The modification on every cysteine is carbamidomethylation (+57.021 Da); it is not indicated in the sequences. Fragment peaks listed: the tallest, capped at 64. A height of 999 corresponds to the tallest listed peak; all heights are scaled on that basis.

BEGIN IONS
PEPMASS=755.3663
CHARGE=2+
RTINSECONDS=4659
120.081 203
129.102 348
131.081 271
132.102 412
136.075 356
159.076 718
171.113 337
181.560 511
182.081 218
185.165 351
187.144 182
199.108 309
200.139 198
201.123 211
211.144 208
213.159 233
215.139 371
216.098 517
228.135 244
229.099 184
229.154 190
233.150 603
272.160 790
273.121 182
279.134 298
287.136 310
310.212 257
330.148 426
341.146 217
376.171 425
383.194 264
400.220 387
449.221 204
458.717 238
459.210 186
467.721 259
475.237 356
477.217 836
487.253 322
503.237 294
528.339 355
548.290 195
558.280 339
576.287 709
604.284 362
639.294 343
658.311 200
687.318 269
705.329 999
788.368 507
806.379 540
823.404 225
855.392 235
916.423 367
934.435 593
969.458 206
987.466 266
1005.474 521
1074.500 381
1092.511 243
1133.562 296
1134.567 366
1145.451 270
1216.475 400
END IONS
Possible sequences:
  TPMFVETQASQGTL (confidence 99%)
Modified residues: none
Calculated monoisotopic mass: 1508.7181 Da
Precursor error: -0.0 ppm
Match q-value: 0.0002
Source protein: DNA-dependent protein kinase catalytic subunit (PRKDC, P78527)
Residues: 2603-2616
Species: Homo sapiens
Residues whose order the peaks leave open: T1-P2, Q11-G12
Marked peaks: [(120.081, "Imm-F"), (131.081, "internal AS-CO"), (132.102, "y1"), (159.076, "internal AS"), (171.113, "a2"), (199.108, "b2"), (215.139, "y2-H2O"), (216.098, "internal SQ"), (229.099, "internal PM"), (233.150, "y2"), (272.160, "y3-H2O"), (273.121, "internal SQG"), (287.136, "internal QAS"), (330.148, "b3"), (376.171, "internal PMF"), (400.220, "y4-H2O"), (449.221, "a4"), (459.210, "b4-H2O"), (475.237, "internal PMFV"), (477.217, "b4"), (487.253, "y5-H2O"), (548.290, "a5"), (558.280, "b5-H2O"), (576.287, "b5"), (604.284, "internal PMFVE"), (687.318, "b6-H2O"), (705.329, "b6"), (788.368, "b7-H2O"), (806.379, "b7"), (916.423, "b8-H2O"), (934.435, "b8"), (987.466, "b9-H2O"), (1005.474, "b9"), (1074.500, "b10-H2O"), (1092.511, "b10")]

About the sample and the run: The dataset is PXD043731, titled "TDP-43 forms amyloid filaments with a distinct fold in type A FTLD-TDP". Species of origin: Homo sapiens. Sarkosyl-insoluble, pronase-treated TDP-43 filaments dissolved in HFIP, reduced, alkylated, chymotrypsin-digested, STAGE-tip fractionated; nanoLC C18 (HSS T3) on Orbitrap Eclipse, DDA HCD MS2. Peptides were produced with chymotrypsin as the protease. Peptides were fragmented with HCD and the spectra were recorded on Orbitrap Eclipse.